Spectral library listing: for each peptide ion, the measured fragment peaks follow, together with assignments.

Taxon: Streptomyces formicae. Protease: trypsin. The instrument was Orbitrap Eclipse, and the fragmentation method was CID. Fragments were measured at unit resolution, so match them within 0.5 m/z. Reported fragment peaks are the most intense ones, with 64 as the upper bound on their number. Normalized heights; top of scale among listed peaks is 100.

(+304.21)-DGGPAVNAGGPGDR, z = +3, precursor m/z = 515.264
243.0 4, 316.1 5
351.7 12, 372.1 8 y8^2
401.2 46 b6^2, 401.8 9
413.1 3, 421.7 4 y9^2
444.2 15 y4, 449.3 3
458.3 19 b7^2, 477.7 4
480.5 4, 481.1 3
481.5 5, 484.7 4
493.8 100 b8^2, 494.3 20
495.0 3, 497.3 8
498.2 4, 499.8 4
501.2 20 y5, 501.8 8
502.3 11, 503.1 3
503.7 16, 506.0 16 y11^2
506.4 16, 506.8 5
508.3 30, 509.4 19
522.3 6 b9^2, 534.3 4
535.3 19, 536.2 7
542.2 4, 550.7 13 b10^2
558.2 49 y6, 559.3 9 y6 iso1
596.4 25, 597.4 3
627.8 3 b12^2, 629.3 14 y7
669.7 3, 692.3 3
692.8 3, 693.8 4
694.3 10, 695.0 7
702.5 17 b5, 703.5 3 b5 iso1
718.2 9, 718.8 4
726.3 5, 743.3 16 y8
744.2 4 y8 iso1, 752.7 5
753.3 5, 761.8 4
801.4 13 b6, 802.6 3
803.2 4, 817.4 3
Chance of being right: 0.99

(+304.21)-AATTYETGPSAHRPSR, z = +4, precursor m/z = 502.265
293.1 6, 307.2 3
316.2 11, 321.1 2
322.2 4, 323.2 31
324.2 3, 392.8 7
393.3 3, 394.2 3
397.1 2, 397.7 18
398.3 3, 406.7 5
447.2 8 b2, 453.2 23
453.6 10, 454.2 20
462.2 5, 467.2 9
471.3 16, 476.2 9
481.1 9, 482.7 35 y9^2
483.3 10, 484.2 19
486.9 20, 488.7 9
489.0 7, 490.4 7
492.9 5, 493.4 100
496.3 6, 512.8 2
520.1 4, 521.7 7
522.3 3, 530.3 4
533.3 43 y10^2, 533.8 15
541.3 8, 541.8 6
548.4 6 b3, 582.4 6
582.9 9, 583.4 4
588.8 8, 589.3 3
591.3 14, 592.1 25
597.8 30 y11^2, 598.3 16
631.4 8 b4-18, 632.5 3 b4-18 iso1
649.4 24 b4, 650.3 3 b4 iso1
670.3 5, 670.7 2
675.4 2, 679.4 12 y12^2
679.8 7, 730.0 4 y13^2
812.5 6 b5, 813.5 2 b5 iso1
Chance of being right: 0.99